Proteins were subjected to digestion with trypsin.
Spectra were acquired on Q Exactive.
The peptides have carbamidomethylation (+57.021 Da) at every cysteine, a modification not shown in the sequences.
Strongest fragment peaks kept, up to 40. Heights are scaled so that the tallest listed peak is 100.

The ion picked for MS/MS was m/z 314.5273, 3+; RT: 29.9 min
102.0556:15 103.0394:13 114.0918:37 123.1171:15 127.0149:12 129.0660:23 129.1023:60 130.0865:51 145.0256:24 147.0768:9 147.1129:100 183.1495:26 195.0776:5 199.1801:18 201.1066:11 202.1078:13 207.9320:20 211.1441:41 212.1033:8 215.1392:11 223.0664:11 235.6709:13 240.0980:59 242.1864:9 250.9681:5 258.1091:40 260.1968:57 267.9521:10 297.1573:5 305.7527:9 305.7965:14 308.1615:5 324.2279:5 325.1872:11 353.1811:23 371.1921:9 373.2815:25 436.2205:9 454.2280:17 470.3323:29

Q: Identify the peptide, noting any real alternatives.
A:
* EQLTPLIK, probability 0.99

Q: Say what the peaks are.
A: y1 (147.1129), y1-H2O (129.1023), b2-H2O (240.0980), y2 (260.1968), y1-NH3 (130.0865), internal PL (211.1441), b2 (258.1091), y4 (470.3323), internal PL-CO (183.1495), y3 (373.2815), b3-H2O (353.1811), b4-H2O (454.2280), a1 (102.0556), y4^2 (235.6709), internal LT (215.1392), b3 (371.1921), y2-H2O (242.1864), internal PLI (324.2279)

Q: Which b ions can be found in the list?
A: b2 and b3.

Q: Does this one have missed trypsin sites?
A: Zero.